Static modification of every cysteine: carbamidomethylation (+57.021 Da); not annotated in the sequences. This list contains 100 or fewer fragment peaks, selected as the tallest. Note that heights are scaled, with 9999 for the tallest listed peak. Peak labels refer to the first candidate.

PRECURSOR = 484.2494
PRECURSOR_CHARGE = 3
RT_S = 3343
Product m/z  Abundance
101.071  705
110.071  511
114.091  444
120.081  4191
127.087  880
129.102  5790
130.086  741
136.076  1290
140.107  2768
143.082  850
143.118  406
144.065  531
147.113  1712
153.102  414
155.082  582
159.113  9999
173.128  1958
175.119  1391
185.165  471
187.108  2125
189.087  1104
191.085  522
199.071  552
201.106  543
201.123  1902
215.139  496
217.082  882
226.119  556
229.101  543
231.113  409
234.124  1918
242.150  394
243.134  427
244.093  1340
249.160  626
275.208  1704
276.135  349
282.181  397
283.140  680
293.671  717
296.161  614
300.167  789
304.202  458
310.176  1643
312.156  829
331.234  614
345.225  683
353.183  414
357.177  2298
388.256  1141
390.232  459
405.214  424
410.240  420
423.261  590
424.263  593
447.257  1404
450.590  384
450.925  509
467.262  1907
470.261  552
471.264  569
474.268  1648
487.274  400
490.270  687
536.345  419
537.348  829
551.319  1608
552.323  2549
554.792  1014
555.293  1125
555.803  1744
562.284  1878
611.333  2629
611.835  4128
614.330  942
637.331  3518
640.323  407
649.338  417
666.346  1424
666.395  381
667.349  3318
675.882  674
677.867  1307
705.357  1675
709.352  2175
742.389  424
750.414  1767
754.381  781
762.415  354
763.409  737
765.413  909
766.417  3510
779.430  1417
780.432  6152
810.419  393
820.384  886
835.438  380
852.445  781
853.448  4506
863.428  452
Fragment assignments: y1 +K 147.113, y2 +K 275.208, y3 +D 390.232, y4 +G 447.257, y5 +D 562.284, y6 +F 709.352, b2 +GP 155.082, b3 +Q 283.140, b4 +K[Propionyl] 467.262, b5 +F 614.330, b6 +Q 742.389, y1-H2O 129.102, y1-NH3 130.086, y3-NH3++ 187.108, y7-NH3 820.384, y10-NH3++ 640.323, a2 127.087, Imm-Q 101.071, Imm-F 120.081
Best candidate: GPQK[Propionyl]FQFDGDKK 0.85
Modifications: propionylation on K4
Precursor mass error: +0.8 ppm
Explained intensity: 23%
Backbone bonds with an ion: 10 of 11
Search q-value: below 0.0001
From protein: 6-phosphogluconate dehydrogenase, decarboxylating (PGD, P52209)
Residues: 306-317
Organism: Homo sapiens
Observed mass: 1449.726 Da
Order not shown by the fragments: G1-P2

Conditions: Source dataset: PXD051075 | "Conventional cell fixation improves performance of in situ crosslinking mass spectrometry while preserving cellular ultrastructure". The study covers Escherichia coli and Homo sapiens. Sample conditions: strain: A549; material: cells; treatment: no fixation; dose: 1 mM labeling reagent; time: 30 min labeling; medium: Ham's F-12K with 10% FBS. Digest: trypsin. Spectra were recorded on Orbitrap Eclipse using HCD fragmentation.